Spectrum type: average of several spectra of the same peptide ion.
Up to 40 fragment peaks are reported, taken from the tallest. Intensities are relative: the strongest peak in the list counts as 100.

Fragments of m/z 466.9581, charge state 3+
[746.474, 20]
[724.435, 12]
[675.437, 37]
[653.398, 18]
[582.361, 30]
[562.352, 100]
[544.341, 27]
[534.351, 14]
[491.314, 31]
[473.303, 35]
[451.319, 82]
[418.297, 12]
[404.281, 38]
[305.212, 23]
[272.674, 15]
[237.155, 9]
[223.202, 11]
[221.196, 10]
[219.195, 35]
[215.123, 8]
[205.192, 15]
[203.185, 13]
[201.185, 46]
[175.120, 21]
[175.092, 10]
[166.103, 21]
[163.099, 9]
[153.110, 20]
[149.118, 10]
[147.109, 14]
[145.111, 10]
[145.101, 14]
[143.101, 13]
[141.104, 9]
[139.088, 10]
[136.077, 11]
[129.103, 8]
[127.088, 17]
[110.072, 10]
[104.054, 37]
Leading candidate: [iTRAQ8plex]-VSAIAAMK[iTRAQ8plex]
Match probability: 99%
Modifications: an iTRAQ 8-plex tag on the N-terminus and an iTRAQ 8-plex tag on K8
Molecular formula: C48[13C]14H111N15[15N]2O16S
Bond coverage: 7 of 7
Protein's organism: Escherichia coli
Stretches of unproven order: none
Matched peaks:
104.05 imm. M
305.21 tag ion
404.28 b1
451.32 y1
473.30 b2-H2O
491.31 b2
544.34 b3-H2O
562.35 b3
582.36 y2
653.40 y3
675.44 b4
724.44 y4
746.47 b5

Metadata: The material is from Escherichia coli. Fragmentation | HCD.